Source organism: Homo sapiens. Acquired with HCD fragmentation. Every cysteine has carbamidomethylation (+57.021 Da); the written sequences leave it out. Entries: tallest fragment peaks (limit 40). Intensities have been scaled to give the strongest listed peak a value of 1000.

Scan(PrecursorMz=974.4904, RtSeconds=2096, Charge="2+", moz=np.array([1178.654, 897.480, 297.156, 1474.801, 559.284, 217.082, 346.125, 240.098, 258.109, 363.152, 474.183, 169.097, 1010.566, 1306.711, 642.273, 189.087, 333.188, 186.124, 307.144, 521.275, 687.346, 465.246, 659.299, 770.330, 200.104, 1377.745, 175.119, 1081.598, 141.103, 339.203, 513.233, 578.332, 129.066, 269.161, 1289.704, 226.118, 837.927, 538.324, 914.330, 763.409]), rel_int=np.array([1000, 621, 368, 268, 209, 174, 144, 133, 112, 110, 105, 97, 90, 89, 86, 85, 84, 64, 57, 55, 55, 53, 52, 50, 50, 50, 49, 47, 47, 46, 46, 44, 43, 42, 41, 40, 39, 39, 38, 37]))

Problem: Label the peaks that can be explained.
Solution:
- internal PA-CO, 141.103
- internal PA, 169.097
- y1, 175.119
- a2, 189.087
- internal AQ, 200.104
- b2, 217.082
- internal QP, 226.118
- internal EQ-H2O, 240.098
- internal EQ, 258.109
- internal QPA, 297.156
- y3, 333.188
- internal PIQ, 339.203
- b3, 346.125
- internal PAQPA, 465.246
- b4, 474.183
- y5, 559.284
- internal PAQPAL, 578.332
- b6, 642.273
- y6, 687.346
- b7, 770.330
- y8, 897.480
- y9, 1010.566
- y10, 1081.598
- y11, 1178.654
- y12, 1306.711
- y13, 1377.745
- y14, 1474.801

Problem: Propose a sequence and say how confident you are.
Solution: SEEQPAQPALPIQPEGTR
ID confidence: confident, 99%

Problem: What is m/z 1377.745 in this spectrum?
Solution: Identity of m/z 1377.745: y13 - the last 13 residues (AQPALPIQPEGTR), charge 1+.